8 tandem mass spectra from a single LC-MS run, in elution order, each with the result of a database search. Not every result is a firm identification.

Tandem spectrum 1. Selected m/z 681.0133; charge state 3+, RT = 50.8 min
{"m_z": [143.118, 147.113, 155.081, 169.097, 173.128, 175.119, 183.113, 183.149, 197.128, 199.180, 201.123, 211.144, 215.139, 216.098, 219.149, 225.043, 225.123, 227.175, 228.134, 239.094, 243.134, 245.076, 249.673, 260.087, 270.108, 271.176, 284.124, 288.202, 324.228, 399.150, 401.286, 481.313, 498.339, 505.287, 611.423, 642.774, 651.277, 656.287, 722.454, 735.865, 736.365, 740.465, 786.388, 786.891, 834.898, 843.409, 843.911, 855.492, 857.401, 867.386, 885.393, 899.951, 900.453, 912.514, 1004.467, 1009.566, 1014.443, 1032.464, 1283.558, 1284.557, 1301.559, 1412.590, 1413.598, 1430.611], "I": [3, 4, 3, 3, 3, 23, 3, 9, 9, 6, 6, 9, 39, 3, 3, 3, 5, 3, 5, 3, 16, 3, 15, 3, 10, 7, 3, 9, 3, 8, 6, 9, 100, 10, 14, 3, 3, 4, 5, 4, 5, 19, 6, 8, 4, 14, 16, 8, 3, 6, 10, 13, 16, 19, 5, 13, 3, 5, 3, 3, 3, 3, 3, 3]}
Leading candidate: ELLNTYEFPGDEIPIIR + a sodium ion in place of a proton (+21.982 Da) (site open)
Confidence: strong, 90%
Protein match: Elongation factor Tu (tuf, A3DJ00)
Protein's organism: Acetivibrio thermocellus
Precursor neutral mass: 2040.018 Da
Ions assigned: y1+ at 175.119 | y2+ at 288.202 | y3+ at 401.286 | y4+ at 498.339 | y4++ at 249.673 | y5+ at 611.423 | y6+ at 740.465 | y7+ at 855.492 | y8+ at 912.514 | y9+ at 1009.566 | y9++ at 505.287 | y12++ at 735.865 | y13++ at 786.388 | y14++ at 843.409 | y15++ at 899.951 | b2+ at 243.134 | b7+ at 885.393 | b8+ at 1032.464 | b11+ at 1301.559 | b12+ at 1430.611 | y2-NH3+ at 271.176 | y4-NH3+ at 481.313 | y6-H2O+ at 722.454 | y14-NH3++ at 834.898 | b2-H2O+ at 225.123 | b7-H2O+ at 867.386 | b11-H2O+ at 1283.558 | b12-H2O+ at 1412.590 | a2+ at 215.139 | a7+ at 857.401 | a8+ at 1004.467 | int(PG) at 155.081 | int(IP-CO) at 183.149 | int(LL-CO) at 199.180 | int(IP) at 211.144 | int(NT) at 216.098 | int(LL) at 227.175 | int(LN) at 228.134 | int(DE) at 245.076 | int(PGD) at 270.108 | int(IPI) at 324.228 | int(PGDE) at 399.150 | y12++ iso1 at 736.365 | y13++ iso1 at 786.891 | y14++ iso1 at 843.911 | y15++ iso1 at 900.453 | b11-H2O+ iso1 at 1284.557 | b12-H2O+ iso1 at 1413.598

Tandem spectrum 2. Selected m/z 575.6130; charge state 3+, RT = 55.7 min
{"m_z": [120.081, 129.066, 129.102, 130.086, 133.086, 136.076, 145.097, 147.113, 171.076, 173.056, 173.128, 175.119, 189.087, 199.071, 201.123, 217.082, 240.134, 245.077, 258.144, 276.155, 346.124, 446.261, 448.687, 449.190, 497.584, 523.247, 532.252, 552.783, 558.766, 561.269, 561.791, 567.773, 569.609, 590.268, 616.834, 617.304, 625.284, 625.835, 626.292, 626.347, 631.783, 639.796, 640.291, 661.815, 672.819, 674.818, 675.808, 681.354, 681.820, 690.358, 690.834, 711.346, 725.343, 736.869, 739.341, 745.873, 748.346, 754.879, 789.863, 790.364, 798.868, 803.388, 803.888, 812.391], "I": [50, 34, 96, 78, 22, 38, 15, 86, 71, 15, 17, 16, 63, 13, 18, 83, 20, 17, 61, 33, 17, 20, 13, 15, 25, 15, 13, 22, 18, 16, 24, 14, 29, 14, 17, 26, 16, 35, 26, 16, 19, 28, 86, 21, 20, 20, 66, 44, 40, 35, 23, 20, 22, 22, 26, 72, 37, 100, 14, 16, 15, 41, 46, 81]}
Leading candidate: TDEEAIQVILEAVEK plus a calcium ion in place of two protons (+37.947 Da), site not determined
Confidence: weak, 40%
Precursor neutral mass: 1723.817 Da
Ions assigned: y1+ at 147.113 | y2+ at 276.155 | y4+ at 446.261 | y12++ at 690.358 | y13++ at 754.879 | y14++ at 812.391 | b2+ at 217.082 | b3+ at 346.124 | y1-H2O+ at 129.102 | y1-NH3+ at 130.086 | y2-H2O+ at 258.144 | y12-H2O++ at 681.354 | y13-H2O++ at 745.873 | y14-H2O++ at 803.388 | b2-H2O+ at 199.071 | a2+ at 189.087 | parent-H2O+++ at 569.609 | int(DE) at 245.077 | y14-H2O++ iso1 at 803.888

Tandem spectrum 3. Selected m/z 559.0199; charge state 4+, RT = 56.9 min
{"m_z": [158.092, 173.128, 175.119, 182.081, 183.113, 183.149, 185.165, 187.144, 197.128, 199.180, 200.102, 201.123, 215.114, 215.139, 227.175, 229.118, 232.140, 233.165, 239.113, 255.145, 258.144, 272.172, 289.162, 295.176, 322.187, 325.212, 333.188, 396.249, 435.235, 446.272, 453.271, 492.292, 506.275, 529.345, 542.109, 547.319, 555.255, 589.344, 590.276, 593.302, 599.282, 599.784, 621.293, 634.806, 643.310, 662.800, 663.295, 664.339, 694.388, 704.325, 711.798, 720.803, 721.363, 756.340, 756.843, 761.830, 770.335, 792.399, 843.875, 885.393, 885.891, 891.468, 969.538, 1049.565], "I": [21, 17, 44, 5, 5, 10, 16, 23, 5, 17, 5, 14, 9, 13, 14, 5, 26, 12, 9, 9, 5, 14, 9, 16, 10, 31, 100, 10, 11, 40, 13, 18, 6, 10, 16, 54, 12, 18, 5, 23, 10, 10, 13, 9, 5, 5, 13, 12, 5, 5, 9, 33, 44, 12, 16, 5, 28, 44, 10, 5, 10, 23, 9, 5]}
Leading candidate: DTDKPFLMPIEDVFTITGR, carrying a calcium ion in place of two protons (+37.947 Da) at an undetermined site
Confidence: strong, 90%
Protein match: Elongation factor Tu (tufA, F4LRF2)
Protein's organism: Tepidanaerobacter acetatoxydans
Precursor neutral mass: 2232.050 Da
Ions assigned: y1+ at 175.119 | y2+ at 232.140 | y3+ at 333.188 | y4+ at 446.272 | y5+ at 547.319 | y6+ at 694.388 | y11++ at 643.310 | b6+ at 704.325 | b11++ at 663.295 | b12++ at 720.803 | b13++ at 770.335 | b14++ at 843.875 | y1-NH3+ at 158.092 | y2-NH3+ at 215.114 | b12-H2O++ at 711.798 | b13-NH3++ at 761.830 | b15-H2O++ at 885.393 | b15-NH3++ at 885.891 | int(TI-CO) at 187.144 | int(TI-H2O) at 197.128 | int(TI) at 215.139

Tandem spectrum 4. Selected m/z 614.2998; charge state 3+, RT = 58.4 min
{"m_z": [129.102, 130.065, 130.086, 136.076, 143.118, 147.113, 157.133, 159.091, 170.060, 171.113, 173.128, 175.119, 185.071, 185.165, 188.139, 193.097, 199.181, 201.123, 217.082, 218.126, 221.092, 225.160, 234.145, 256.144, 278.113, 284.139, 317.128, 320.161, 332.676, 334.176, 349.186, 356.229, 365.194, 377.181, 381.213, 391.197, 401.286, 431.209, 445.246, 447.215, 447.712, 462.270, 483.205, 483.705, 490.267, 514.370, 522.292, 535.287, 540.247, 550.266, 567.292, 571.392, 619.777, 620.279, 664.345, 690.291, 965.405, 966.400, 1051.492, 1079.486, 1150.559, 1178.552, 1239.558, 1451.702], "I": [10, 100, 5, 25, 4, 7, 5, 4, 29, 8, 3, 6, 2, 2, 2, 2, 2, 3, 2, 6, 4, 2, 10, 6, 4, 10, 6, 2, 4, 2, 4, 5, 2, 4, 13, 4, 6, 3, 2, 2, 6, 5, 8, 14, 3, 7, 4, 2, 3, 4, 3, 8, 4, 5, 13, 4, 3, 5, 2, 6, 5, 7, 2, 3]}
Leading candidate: LGYGVLPPDLVPWFSK with an iron(III) ion in place of three protons (+52.911 Da) (unlocalised)
Confidence: strong, 90%
Protein match: Aminotransferase (COPRO5265_1194, B5Y9Q5)
Protein's organism: Coprothermobacter proteolyticus
Precursor neutral mass: 1839.878 Da
Ions assigned: y1+ at 147.113 | y2+ at 234.145 | y3+ at 381.213 | y4+ at 567.292 | y5+ at 664.345 | y5++ at 332.676 | y10++ at 619.777 | b2+ at 171.113 | b3+ at 334.176 | b4+ at 391.197 | b5+ at 490.267 | y1-H2O+ at 129.102 | y1-NH3+ at 130.086 | y4-NH3+ at 550.266 | a2+ at 143.118 | a5+ at 462.270 | int(GYG) at 278.113 | int(YGV) at 320.161 | int(GYGV) at 377.181 | int(PWF) at 431.209 | Imm-Y at 136.076 | Imm-W at 159.091 | y10++ iso1 at 620.279

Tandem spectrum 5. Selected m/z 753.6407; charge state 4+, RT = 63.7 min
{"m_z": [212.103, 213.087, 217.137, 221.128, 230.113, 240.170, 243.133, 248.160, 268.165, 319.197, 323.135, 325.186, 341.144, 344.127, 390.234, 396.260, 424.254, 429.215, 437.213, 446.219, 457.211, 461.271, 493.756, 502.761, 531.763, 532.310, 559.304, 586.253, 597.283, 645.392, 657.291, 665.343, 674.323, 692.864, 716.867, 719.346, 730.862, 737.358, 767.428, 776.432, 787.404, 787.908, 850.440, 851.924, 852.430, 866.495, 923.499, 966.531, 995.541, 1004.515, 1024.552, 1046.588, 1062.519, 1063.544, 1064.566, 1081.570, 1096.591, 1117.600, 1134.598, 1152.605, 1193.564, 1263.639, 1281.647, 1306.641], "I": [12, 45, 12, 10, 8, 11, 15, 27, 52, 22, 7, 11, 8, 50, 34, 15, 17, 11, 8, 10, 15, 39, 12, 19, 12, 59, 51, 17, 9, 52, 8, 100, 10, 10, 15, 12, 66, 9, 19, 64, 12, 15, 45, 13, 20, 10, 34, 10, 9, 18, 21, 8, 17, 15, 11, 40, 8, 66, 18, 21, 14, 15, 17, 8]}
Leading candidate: GVPGLPGGTSHSIIPDMIEAGTFMIAAAATK at M+1
Confidence: strong, 90%
Bonds covered: 13 of 30
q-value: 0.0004
Protein match: UDP-N-acetylglucosamine 1-carboxyvinyltransferase (murA, A3DHV1)
Protein's organism: Acetivibrio thermocellus
Precursor neutral mass: 3010.534 Da (M+1 peak)
Ions assigned: y2+ at 248.160 | y3+ at 319.197 | y4+ at 390.234 | y5+ at 461.271 | y6+ at 532.310 | y7+ at 645.392 | y8+ at 776.432 | y9+ at 923.499 | y10+ at 1024.552 | y11+ at 1081.570 | y12+ at 1152.605 | y13+ at 1281.647 | b5+ at 424.254 | y12-H2O+ at 1134.598 | y13-H2O+ at 1263.639 | a5+ at 396.260 | int(PGG) at 212.103 | int(AGT) at 230.113 | int(PGL) at 268.165 | int(GLPG) at 325.186 | int(PDM) at 344.127 | int(IPDM) at 457.211 | int(PDMIE) at 586.253 | int(PDMIEA) at 657.291

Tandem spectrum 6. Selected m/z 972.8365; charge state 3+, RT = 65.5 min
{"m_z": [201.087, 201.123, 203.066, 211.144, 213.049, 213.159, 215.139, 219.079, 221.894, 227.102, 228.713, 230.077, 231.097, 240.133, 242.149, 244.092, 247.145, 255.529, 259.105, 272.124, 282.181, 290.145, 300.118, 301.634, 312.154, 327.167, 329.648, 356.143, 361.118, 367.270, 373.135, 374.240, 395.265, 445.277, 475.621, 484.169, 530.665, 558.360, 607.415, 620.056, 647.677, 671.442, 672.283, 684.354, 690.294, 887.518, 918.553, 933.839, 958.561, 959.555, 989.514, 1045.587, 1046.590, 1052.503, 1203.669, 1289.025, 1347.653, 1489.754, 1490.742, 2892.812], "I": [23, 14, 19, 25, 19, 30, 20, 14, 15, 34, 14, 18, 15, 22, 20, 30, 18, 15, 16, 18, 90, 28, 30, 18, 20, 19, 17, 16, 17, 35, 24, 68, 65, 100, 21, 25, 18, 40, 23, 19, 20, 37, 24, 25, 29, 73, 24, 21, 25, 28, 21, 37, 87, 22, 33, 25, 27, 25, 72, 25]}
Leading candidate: SDSTELGMPLAILVN(+0.98)GNSASASEILAGAVK
Confidence: moderate, 75%
Other contenders: SDSTELGMPLAILVNGN(+0.98)SASASEILAGAVK [very weak, 10%]
Protein match: Carboxyl-terminal protease (Cthe_1857, A3DGJ9)
Protein's organism: Acetivibrio thermocellus
Precursor neutral mass: 2915.488 Da
Ions assigned under the best match: y4+ at 374.240 | y5+ at 445.277 | y6+ at 558.360 | y7+ at 671.442 | y9+ at 887.518 | y10+ at 958.561 | y11+ at 1045.587 | y16+ at 1489.754 | b2+ at 203.066 | b7+ at 690.294 | b4-H2O+ at 373.135 | b7-H2O+ at 672.283 | int(LAG) at 242.149 | int(GNS) at 259.105 | int(VN(+0.98)G) at 272.124 | int(PLA) at 282.181 | int(PLAI) at 395.265 | int(PLAILV) at 607.415

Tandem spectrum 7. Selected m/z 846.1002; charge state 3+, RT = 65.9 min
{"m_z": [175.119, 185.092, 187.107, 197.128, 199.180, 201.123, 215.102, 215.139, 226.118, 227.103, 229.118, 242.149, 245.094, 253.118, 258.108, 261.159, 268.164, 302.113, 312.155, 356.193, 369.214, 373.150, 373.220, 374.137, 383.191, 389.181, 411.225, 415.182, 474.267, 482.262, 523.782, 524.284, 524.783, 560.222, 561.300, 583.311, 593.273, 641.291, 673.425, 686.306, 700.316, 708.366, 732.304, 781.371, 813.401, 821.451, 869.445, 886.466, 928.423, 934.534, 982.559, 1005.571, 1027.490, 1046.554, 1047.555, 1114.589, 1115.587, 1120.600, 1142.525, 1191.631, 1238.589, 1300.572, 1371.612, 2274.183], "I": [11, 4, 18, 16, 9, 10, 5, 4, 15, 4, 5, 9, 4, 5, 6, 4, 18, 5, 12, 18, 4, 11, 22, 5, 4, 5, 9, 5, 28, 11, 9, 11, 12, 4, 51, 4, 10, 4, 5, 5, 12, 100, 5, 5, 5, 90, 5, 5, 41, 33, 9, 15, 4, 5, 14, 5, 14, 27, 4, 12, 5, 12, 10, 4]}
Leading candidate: FPSLLDNVLDLC(+57.02)TPM(+15.99)EVAATLAK at M+2
Confidence: weak, 60%
Precursor neutral mass: 2535.279 Da (M+2 peak)
Ions assigned: y7+ at 673.425 | y10+ at 1046.554 | y10++ at 523.782 | b8+ at 886.466 | b10+ at 1114.589 | y2-NH3+ at 201.123 | y10-CH4SO+ at 982.559 | b8-NH3+ at 869.445 | y10++ iso1 at 524.284 | y10++ iso2 at 524.783 | y10+ iso1 at 1047.555 | b10+ iso1 at 1115.587

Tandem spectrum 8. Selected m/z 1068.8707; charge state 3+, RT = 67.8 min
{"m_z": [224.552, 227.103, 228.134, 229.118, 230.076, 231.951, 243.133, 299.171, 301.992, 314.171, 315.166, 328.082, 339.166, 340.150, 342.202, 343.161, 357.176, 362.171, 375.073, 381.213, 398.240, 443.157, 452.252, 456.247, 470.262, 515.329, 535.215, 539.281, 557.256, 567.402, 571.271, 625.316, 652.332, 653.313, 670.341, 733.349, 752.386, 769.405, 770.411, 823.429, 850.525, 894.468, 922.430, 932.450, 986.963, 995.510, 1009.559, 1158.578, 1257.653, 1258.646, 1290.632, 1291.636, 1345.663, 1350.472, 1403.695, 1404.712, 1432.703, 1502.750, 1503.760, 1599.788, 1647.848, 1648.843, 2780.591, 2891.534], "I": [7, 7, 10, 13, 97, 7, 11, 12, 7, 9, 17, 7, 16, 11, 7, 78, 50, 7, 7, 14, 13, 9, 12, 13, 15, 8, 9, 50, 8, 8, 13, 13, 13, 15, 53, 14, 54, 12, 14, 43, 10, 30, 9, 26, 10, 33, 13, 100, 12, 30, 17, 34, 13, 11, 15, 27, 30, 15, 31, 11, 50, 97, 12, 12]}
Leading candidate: DNLLDVVGGQEYVAQVASSVYTAANVGTYAK at M+2
Confidence: very strong, 98%
Bonds covered: 15 of 30
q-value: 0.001
Protein match: Replicative DNA helicase (dnaB, B5Y879)
Protein's organism: Coprothermobacter proteolyticus
Precursor neutral mass: 3203.590 Da (M+2 peak)
Ions assigned: y3+ at 381.213 | y5+ at 539.281 | y7+ at 752.386 | y8+ at 823.429 | y9+ at 894.468 | y10+ at 995.510 | y11+ at 1158.578 | y12+ at 1257.653 | y15+ at 1502.750 | b2+ at 230.076 | b3+ at 343.161 | b4+ at 456.247 | b5+ at 571.271 | b6+ at 670.341 | b7+ at 769.405 | b6-H2O+ at 652.332 | b6-NH3+ at 653.313 | a3+ at 315.166 | int(NL) at 228.134 | int(LD) at 229.118 | int(VAQ) at 299.171 | int(DVV) at 314.171 | int(LLD) at 342.202 | int(VAQV) at 398.240 | b7+ iso1 at 770.411 | y12+ iso1 at 1258.646 | y15+ iso1 at 1503.760

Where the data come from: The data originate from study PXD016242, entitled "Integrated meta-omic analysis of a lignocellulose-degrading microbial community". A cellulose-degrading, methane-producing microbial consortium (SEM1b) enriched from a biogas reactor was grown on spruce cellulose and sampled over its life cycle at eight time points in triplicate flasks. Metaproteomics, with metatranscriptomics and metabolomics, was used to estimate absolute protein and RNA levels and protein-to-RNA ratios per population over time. Recorded for this sample: organism: SEM1b microbial consortium (Ruminiclostridium thermocellum, Coprothermobacter proteolyticus, Methanothermobacter thermautotrophicus and others); material: cells from culture; medium: spruce cellulose medium; time: 13 h. Digestion was done with trypsin. Fragmentation was carried out by HCD, with Q Exactive as the instrument.